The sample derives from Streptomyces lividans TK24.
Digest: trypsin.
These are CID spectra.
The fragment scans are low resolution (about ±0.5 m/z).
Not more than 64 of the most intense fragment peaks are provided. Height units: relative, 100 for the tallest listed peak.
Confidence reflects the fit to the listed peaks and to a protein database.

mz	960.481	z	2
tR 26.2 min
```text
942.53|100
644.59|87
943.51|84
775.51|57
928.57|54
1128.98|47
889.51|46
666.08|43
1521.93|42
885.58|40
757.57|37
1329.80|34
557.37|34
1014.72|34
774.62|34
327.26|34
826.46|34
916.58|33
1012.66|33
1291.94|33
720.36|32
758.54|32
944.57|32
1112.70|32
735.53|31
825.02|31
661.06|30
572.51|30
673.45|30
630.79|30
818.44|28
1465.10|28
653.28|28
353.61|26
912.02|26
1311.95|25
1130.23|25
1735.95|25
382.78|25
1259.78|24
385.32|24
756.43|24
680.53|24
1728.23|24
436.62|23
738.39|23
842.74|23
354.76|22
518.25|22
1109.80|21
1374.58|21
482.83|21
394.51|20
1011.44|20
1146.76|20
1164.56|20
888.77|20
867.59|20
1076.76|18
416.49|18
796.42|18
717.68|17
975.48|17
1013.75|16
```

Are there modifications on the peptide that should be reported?
No, none to report.

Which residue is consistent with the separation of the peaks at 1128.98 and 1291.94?
Measured gap 162.96 versus residue mass 163.06: a match to tyrosine (Y).

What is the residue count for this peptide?
18 residues in total.

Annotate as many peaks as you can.
- y3-H2O, 327.26
- b6, 572.51
- y6, 644.59
- y7, 757.57
- b8-H2O, 774.62
- b8-NH3, 775.51
- y15 2+, 825.02
- y8-H2O, 867.59
- y8, 885.58
- b9-H2O, 889.51
- y10, 1128.98
- b11-NH3, 1146.76
- b12-NH3, 1259.78
- y11, 1291.94
- b13-H2O, 1329.80
- y16, 1735.95

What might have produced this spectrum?
AISQGDGYDQQLADLAVR
How sure: 99%
Other contenders: none found

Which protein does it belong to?
Transaldolase (tal2, A0ABM5R7T3), residues 52 to 69.

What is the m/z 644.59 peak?
Ion y6 is the peak at m/z 644.59: the last 6 residues (ADLAVR), charge 1+.